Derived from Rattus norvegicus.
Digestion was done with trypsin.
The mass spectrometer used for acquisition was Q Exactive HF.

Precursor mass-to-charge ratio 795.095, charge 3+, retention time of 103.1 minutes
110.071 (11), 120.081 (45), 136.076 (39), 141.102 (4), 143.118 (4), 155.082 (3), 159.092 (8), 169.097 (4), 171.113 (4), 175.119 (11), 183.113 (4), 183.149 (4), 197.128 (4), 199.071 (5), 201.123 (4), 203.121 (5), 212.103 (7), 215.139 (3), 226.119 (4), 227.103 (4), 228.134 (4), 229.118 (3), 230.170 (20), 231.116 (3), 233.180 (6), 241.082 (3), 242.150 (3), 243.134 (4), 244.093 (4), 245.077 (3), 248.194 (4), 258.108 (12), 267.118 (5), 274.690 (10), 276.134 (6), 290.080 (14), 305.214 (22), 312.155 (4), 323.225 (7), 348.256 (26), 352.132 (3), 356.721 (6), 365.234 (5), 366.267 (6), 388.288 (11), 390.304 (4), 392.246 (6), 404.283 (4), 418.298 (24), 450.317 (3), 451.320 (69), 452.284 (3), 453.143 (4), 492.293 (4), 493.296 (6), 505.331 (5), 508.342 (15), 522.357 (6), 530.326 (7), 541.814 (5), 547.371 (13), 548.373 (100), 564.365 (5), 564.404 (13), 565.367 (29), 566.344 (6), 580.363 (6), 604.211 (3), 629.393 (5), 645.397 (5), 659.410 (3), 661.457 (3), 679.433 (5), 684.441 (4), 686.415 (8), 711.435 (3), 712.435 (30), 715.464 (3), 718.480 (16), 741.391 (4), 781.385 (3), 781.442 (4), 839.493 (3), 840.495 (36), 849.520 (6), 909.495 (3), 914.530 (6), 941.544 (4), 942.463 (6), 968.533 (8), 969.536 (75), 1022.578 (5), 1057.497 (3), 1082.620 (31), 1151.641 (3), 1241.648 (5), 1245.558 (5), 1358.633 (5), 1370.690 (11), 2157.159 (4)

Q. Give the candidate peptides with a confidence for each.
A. [+304.2071]-IFFQELC[+57.0215]EYMGLPK[+304.2071]
Confidence in the match: 0.99

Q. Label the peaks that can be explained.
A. 548.373 [y2], 969.536 [b5], 451.320 [y1], 120.081 [Imm-F], 136.076 [Imm-Y], 840.495 [b4], 1082.620 [b6], 712.435 [b3], 565.367 [b2], 418.298 [b1], 305.214 [intact tag], 718.480 [y4], 290.080 [C[+57.0215]E internal], 258.108 [QE internal], 274.690 [y2^2+], 849.520 [y5], 276.134 [FQ internal], 453.143 [C[+57.0215]EY internal], 171.113 [GL internal], 243.134 [EL internal], 684.441 [a3], 143.118 [GL-CO internal], 941.544 [a5], 390.304 [a1], 215.139 [EL-CO internal], 661.457 [y3], 352.132 [YMG internal]

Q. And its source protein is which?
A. Pre-mRNA-splicing factor CWC22 homolog (LOC134479416, A0ABK0LKE9), residues 588 to 601 (not unique: other genes encoding it, 5).